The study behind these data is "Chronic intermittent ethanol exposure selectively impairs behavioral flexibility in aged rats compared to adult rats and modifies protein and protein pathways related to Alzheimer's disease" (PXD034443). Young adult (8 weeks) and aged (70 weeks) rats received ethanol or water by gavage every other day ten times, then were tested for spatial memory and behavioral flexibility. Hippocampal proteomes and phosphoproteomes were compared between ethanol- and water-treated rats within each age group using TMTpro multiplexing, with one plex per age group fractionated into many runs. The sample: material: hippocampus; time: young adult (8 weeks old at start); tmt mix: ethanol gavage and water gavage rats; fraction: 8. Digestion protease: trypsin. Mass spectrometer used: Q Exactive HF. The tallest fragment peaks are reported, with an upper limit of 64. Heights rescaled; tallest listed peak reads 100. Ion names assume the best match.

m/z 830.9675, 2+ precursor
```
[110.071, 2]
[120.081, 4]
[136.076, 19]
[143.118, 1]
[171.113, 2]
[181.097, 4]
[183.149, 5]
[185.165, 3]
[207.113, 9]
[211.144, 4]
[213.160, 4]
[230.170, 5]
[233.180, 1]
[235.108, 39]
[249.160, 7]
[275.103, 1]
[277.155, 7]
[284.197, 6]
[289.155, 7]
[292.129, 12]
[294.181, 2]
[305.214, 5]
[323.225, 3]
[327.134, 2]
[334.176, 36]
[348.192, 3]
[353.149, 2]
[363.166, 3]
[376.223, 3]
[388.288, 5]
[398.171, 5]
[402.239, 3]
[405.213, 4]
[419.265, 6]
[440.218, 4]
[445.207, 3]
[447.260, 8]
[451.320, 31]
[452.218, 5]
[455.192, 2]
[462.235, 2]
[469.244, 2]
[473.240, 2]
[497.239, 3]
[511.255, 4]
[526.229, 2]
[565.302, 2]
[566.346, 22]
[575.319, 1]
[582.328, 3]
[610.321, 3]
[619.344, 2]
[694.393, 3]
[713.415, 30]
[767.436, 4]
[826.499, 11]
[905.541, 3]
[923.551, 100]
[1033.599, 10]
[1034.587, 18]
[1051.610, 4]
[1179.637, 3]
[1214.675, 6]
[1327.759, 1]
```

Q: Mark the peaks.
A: y1 = 451.320; y2 = 566.346; y3 = 713.415; y4 = 826.499; y5 = 923.551; y6 = 1051.610; y7 = 1214.675; y8 = 1327.759; b2 = 235.108; b3 = 334.176; b4 = 447.260; b5 = 610.321; y5-18 = 905.541; y6-18 = 1033.599; y6-17 = 1034.587; a2 = 207.113; a4 = 419.265; a5 = 582.328; internal AV-28 = 143.118; internal AV = 171.113; internal PL-28 = 183.149; internal VL-28 = 185.165; internal PL = 211.144; internal VL = 213.160; internal LY-28 = 249.160; internal LY = 277.155; internal AVL = 284.197; internal YQ = 292.129; internal VLY = 376.223; internal LYQ = 405.213; internal PLFD = 473.240; immonium F = 120.081; immonium Y = 136.076; cleaved tag = 305.214

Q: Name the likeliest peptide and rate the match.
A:
#1 YAVLYQPLFDK[TMTpro] - confident

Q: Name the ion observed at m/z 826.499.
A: m/z 826.499 represents y4, namely the last 4 residues (LFDK), charge 1+.

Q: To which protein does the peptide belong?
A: Nucleosome assembly protein 1-like 1 (Nap1l1, Q9Z2G8), residues 106 to 116 (not unique: other genes encoding it, 1).

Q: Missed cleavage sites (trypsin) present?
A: There are none.

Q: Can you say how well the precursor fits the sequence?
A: theoretical_mz=830.9671; error=+0.5 ppm.